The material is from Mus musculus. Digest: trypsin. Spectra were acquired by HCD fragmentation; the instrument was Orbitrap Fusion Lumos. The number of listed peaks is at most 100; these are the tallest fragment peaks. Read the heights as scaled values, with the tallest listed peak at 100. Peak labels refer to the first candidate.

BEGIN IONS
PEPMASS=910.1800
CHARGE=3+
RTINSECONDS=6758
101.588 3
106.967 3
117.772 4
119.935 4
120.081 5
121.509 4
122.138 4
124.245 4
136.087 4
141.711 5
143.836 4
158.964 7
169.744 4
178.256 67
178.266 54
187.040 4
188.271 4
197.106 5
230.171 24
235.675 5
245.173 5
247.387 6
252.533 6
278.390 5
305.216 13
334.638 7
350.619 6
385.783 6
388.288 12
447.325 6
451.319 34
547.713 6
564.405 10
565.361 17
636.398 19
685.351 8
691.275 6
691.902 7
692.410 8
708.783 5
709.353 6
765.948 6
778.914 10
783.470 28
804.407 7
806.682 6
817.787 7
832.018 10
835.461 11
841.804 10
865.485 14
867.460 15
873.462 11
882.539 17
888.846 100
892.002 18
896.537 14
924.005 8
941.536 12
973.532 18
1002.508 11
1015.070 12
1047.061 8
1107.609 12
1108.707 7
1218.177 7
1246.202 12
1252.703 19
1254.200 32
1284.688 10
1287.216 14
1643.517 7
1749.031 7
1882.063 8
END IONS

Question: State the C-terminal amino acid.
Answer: K = lysine.

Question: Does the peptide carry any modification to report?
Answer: Yes - a TMTpro tag on the N-terminus, oxidation on M1 and a TMTpro tag on K18.

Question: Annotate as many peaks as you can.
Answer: 451.32 y1 | 565.36 y2 | 636.40 y3 | 783.47 y4 | 882.54 y5 | 1108.71 y7 | 832.02 y12^2 | 896.54 y13^2 | 867.46 b12^2 | 924.01 b13^2 | 973.53 b14^2 | 1047.06 b15^2 | 873.46 b5-CH4SO | 1002.51 b6-CH4SO | 1882.06 b14-CH4SO | 888.85 parent-CH4SO^3 | 120.08 imm(F) | 305.22 whole tag

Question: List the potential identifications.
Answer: [TMTpro]-M[Oxidation]LQEDELRDAVLLVFANK[TMTpro]
Match probability: 99%
Competing matches: none in contention

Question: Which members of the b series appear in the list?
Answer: b12, b13, b14 and b15.

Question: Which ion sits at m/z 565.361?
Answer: m/z 565.361 corresponds to y2, i.e. the last 2 residues (NK), charge 1+.

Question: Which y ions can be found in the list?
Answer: y1, y2, y3, y4, y5, y7, y12 and y13.

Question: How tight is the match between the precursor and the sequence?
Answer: Referenced to the computed m/z of 910.1782, the error is +2.0 ppm.